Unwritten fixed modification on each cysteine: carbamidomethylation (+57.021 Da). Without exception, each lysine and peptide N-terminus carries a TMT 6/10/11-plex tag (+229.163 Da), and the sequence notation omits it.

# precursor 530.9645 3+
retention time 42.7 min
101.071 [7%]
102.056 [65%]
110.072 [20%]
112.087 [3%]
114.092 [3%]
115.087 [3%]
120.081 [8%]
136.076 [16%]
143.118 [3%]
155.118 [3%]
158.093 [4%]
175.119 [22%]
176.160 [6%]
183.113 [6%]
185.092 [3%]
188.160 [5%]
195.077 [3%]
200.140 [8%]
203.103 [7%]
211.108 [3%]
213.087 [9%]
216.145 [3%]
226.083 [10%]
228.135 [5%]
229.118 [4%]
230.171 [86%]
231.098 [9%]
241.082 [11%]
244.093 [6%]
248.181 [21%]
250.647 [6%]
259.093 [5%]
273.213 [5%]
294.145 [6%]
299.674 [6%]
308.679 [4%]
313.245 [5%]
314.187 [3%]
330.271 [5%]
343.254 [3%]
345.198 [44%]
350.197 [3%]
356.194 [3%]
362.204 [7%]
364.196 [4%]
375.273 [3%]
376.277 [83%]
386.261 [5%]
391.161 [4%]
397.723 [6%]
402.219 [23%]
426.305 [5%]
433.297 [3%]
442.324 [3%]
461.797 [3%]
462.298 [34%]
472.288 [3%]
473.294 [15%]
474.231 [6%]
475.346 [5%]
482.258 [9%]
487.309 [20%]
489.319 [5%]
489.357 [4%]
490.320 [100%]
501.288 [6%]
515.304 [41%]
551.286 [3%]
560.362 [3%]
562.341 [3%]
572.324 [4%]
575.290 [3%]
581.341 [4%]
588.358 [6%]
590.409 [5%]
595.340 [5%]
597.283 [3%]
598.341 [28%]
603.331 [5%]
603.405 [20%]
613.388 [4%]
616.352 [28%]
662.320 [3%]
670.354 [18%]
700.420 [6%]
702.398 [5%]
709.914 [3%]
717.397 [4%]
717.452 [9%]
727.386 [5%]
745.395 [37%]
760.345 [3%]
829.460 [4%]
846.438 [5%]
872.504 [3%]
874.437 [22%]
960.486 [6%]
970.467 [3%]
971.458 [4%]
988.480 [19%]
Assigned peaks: y2 at 490.320, cleaved tag at 230.171, y1 at 376.277, imm(E) at 102.056, b1 at 345.198, b3 at 515.304, b5 at 745.395, b4 at 616.352, b4-H2O at 598.341, b2 at 402.219, b6 at 874.437, a3 at 487.309, y3 at 603.405, b7 at 988.480, y2-NH3 at 473.294, int EE-H2O at 241.082, int EN-H2O at 226.083, y4 at 717.452, int TE at 231.098, int TE-H2O at 213.087, int NL-CO at 200.140, int TE-CO at 203.103, y4-NH3 at 700.420, a4 at 588.358, a7 at 960.486, int EN at 244.093, int EE at 259.093, y8++ at 595.340, b5-H2O at 727.386, int NL at 228.135, a6 at 846.438, a5 at 717.397, b7-NH3 at 971.458, y5-NH3 at 829.460, b7-H2O at 970.467
Assignment: N(deam)GITEENLNK (0.99)
Formula: C62[13C]8H117N15[15N]2O24; Bonds covered: 9 of 9; Stretches of unproven order: none

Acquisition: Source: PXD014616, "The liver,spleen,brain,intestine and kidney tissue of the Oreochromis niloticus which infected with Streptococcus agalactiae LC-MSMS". Sample from Oreochromis niloticus niloticus. Sample details: fraction: 5. Cleaved with trypsin. Measured on Q Exactive (HCD).